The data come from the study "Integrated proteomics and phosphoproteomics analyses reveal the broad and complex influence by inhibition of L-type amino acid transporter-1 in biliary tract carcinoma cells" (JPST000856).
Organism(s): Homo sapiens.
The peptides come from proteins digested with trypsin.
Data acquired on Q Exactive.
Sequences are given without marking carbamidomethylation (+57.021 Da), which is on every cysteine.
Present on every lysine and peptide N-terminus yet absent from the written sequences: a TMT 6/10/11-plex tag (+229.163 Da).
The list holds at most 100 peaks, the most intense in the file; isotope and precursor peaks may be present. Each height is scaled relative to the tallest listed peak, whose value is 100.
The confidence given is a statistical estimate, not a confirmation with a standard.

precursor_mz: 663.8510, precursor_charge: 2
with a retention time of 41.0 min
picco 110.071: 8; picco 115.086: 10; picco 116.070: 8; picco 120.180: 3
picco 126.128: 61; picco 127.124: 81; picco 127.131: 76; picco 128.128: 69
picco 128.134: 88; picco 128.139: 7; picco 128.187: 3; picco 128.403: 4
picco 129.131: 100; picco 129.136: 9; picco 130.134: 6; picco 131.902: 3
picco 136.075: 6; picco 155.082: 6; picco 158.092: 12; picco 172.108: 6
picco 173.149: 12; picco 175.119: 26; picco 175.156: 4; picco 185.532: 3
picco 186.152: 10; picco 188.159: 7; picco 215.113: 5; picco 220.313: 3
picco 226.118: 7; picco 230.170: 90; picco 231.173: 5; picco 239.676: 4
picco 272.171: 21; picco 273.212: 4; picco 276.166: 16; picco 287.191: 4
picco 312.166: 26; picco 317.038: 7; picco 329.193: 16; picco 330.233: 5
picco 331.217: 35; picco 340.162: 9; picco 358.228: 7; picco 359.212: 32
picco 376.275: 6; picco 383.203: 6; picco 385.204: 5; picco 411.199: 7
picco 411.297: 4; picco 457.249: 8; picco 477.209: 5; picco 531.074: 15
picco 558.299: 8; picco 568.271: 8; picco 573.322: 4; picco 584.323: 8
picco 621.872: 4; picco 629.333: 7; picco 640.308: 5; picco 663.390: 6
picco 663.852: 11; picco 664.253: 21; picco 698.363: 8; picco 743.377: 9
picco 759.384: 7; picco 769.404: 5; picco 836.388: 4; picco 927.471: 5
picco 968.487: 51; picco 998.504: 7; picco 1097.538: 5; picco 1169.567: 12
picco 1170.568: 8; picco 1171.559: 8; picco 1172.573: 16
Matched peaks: y1 at 175.119 | y3 at 329.193 | y5 at 457.249 | y6 at 558.299 | y7 at 629.333 | y8 at 743.377 | y10 at 968.487 | b1 at 359.212 | b3 at 584.323 | b4 at 698.363 | b5 at 769.404 | b7 at 927.471 | b8 at 998.504 | y1-NH3 at 158.092 | y2-NH3 at 215.113 | y3-NH3 at 312.166 | y4-NH3 at 383.203 | a1 at 331.217 | precursor++ at 663.852 | int PG at 155.082 | int PQ at 226.118 | int PQN at 340.162 | int PQNA at 411.199 | tag ion at 230.170 | tag reporter at 126.128 | tag reporter at 127.124 | tag reporter at 127.131 | tag reporter at 128.128 | tag reporter at 128.134 | tag reporter at 128.139 | tag reporter at 129.131 | tag reporter at 129.136 | tag reporter at 130.134 | tag ion iso1 at 231.173
Candidates, best first:
1) EPQNATGAPGR (very strong)
PTMs: only the fixed ones | Molecular formula: C52[13C]4H92N17[15N]O19 | Calculated monoisotopic mass: 1325.6891 Da | Share of listed intensity explained: 75% | Bond coverage: 8 of 10 | Taxon: Homo sapiens | Neutral mass: 1325.687 Da | Order not fixed by the main ion series: P2-Q3, P9-G10